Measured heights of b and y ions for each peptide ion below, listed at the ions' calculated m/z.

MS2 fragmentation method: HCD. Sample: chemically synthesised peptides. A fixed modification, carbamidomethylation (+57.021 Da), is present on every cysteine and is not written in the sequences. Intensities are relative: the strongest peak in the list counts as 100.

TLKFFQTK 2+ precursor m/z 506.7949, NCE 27
```
> 147.113(10) y1
> 215.139(28) b2
> 248.160(13) y2
> 343.234(4) b3
> 376.219(6) y3
> 383.218(1) b6²⁺
> 399.729(88) y6²⁺
> 433.742(1) b7²⁺
> 456.271(18) y7²⁺
> 490.302(9) b4
> 523.287(22) y4
> 637.371(3) b5
> 670.356(85) y5
> 765.429(5) b6
> 798.451(100) y6
> 866.477(4) b7
> 911.535(3) y7
```

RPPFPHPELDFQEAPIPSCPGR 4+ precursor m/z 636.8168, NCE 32
```
> 165.100(1) y3²⁺
> 175.119(3) y1
> 254.161(2) b2
> 329.193(6) y3
> 337.158(25) y6²⁺
> 366.701(1) b6²⁺
> 479.748(6) b8²⁺
> 487.914(1) b12³⁺
> 489.224(4) y4
> 498.282(4) b4
> 530.928(3) b13³⁺
> 536.290(6) b9²⁺
> 576.256(8) y5
> 586.958(1) b15³⁺
> 593.804(51) b10²⁺
> 667.338(29) b11²⁺
> 673.309(100) y6
> 731.367(40) b12²⁺
> 732.394(29) b6
> 786.393(7) y7
> 795.889(45) b13²⁺
> 831.407(41) b14²⁺
> 879.934(2) b15²⁺
> 883.445(49) y8
> 936.476(1) b16²⁺
> 954.483(2) y9
> 958.489(2) b8
> 1071.573(2) b9
> 1083.525(1) y10
> 1186.600(3) b10
> 1333.669(3) b11
```

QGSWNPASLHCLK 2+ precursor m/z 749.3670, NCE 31
```
> 147.113(13) y1
> 186.087(7) b2
> 260.197(5) y2
> 273.119(10) b3
> 420.228(14) y3
> 459.199(1) b4
> 463.250(6) y8²⁺
> 520.271(5) y9²⁺
> 557.286(16) y4
> 573.242(4) b5
> 613.311(1) y10²⁺
> 656.827(2) y11²⁺
> 670.370(7) y5
> 676.314(2) b12²⁺
> 685.338(2) y12²⁺
> 757.403(19) y6
> 828.440(10) y7
> 925.492(100) y8
> 1039.535(21) y9
> 1225.615(5) y10
> 1312.647(2) y11
```

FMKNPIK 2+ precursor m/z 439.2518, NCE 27
```
> 147.113(43) y1
> 260.197(4) y2
> 279.116(11) b2
> 300.197(6) y5²⁺
> 309.657(8) b5²⁺
> 357.250(29) y3
> 365.718(18) y6²⁺
> 407.211(4) b3
> 471.293(25) y4
> 521.254(35) b4
> 599.388(100) y5
> 618.307(15) b5
> 730.428(53) y6
```

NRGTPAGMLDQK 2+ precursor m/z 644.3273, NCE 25
```
> 147.113(14) y1
> 271.151(5) b2
> 275.171(66) y2
> 327.670(1) b7²⁺
> 328.173(1) b3
> 390.198(12) y3
> 393.190(3) b8²⁺
> 429.220(19) b4
> 430.221(2) y8²⁺
> 449.732(4) b9²⁺
> 503.282(9) y4
> 507.245(5) b10²⁺
> 571.275(3) b11²⁺
> 587.306(1) y11²⁺
> 597.310(8) b6
> 634.323(3) y5
> 654.332(7) b7
> 691.344(5) y6
> 785.372(20) b8
> 859.434(13) y8
> 898.456(18) b9
> 960.482(1) y9
> 1013.483(100) b10
> 1017.503(6) y10
> 1141.542(20) b11
```